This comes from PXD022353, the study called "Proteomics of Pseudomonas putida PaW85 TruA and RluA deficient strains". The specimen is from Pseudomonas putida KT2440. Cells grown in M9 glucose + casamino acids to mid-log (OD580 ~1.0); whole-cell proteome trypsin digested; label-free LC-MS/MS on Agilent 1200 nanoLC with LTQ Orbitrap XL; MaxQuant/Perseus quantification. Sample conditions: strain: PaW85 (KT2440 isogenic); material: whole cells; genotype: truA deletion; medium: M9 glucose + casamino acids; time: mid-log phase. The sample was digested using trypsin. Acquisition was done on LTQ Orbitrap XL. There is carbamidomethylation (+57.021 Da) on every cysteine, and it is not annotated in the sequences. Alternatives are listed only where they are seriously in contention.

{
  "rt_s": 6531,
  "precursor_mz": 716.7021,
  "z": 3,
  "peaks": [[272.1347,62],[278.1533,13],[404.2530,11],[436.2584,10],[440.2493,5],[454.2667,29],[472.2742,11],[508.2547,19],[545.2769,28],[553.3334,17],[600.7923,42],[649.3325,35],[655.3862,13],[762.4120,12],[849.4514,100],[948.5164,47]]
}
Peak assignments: b2 272.1347, y2 278.1533, b10^2+ 508.2547, b12^2+ 600.7923, y6 649.3325, b6 655.3862, y7 762.4120, y8 849.4514, y9 948.5164
Candidate: RN[+0.9840]GKVVMGGDGQVSLGNTVMK
ID confidence: strong, 85%
Modifications: deamidation on N2; Calculated monoisotopic mass: 2147.0827 Da; Backbone bonds with an ion: 8 of 20; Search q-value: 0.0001; Taxon: Pseudomonas putida